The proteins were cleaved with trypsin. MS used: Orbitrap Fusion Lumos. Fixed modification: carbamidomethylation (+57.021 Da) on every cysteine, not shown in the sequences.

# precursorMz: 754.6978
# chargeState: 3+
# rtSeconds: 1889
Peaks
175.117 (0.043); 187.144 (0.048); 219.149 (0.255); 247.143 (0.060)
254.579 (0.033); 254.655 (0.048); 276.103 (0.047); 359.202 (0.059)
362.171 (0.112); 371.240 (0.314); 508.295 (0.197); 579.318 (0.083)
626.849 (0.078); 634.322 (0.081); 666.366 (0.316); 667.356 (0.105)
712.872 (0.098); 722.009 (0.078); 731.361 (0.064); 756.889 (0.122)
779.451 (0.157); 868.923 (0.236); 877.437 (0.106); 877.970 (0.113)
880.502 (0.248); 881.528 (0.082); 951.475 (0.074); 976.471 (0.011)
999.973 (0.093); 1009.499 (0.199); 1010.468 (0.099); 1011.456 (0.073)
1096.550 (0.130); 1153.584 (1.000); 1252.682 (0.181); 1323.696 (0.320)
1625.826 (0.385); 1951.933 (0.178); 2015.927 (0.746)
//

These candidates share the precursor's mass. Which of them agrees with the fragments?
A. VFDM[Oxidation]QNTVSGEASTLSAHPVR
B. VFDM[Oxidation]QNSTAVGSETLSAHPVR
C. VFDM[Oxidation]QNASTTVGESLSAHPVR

Candidate B.

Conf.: confident, 99%
Fragment ions:
m/z 175.117: y1
m/z 219.149: a2
m/z 247.143: b2
m/z 254.655: y4++
m/z 276.103: int(M[Oxidation]Q)
m/z 362.171: b3
m/z 371.240: y3
m/z 508.295: y4
m/z 666.366: y6
m/z 712.872: y14++
m/z 779.451: y7
m/z 868.923: y17-NH3++
m/z 877.437: y17++
m/z 880.502: y8
m/z 999.973: y19-NH3++
m/z 1153.584: y11
m/z 1252.682: y12
m/z 1323.696: y13
m/z 1625.826: y16
m/z 1951.933: y19-CH4SO
m/z 2015.927: y19